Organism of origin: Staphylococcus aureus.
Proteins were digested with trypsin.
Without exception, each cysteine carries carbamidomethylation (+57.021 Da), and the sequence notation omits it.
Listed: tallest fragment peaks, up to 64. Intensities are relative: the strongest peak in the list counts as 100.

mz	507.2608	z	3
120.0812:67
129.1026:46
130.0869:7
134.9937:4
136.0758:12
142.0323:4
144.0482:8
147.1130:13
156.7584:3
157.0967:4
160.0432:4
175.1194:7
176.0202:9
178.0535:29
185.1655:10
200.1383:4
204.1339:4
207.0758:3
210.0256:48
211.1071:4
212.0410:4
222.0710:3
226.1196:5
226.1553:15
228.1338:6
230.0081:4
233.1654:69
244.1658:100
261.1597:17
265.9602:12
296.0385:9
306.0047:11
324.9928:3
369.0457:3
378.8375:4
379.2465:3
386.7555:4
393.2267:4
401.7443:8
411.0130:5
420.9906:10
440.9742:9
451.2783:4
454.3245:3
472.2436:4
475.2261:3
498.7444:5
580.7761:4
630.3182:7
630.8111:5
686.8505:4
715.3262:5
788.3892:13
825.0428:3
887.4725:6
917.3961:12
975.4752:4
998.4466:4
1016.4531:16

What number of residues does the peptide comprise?
Residues: 13.

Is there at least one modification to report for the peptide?
Negative.

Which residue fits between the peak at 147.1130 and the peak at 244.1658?
The distance between the peaks is 97.0528, which fits the residue mass of proline (P), 97.0528.

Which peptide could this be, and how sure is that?
FIVDKENEVSDPK
Conf.: very high, 99%

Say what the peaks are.
120.08 imm. F, 129.10 y1-H2O, 130.09 y1-NH3, 147.11 y1, 226.16 y2-H2O, 233.17 a2, 244.17 y2, 261.16 b2, 472.24 int VDKE, 580.78 y10²⁺, 630.32 y11²⁺, 686.85 y12²⁺, 788.39 y7, 975.48 b8

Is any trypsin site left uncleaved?
Yes, 1: after K5.

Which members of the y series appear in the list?
y1, y2, y7, y10, y11 and y12.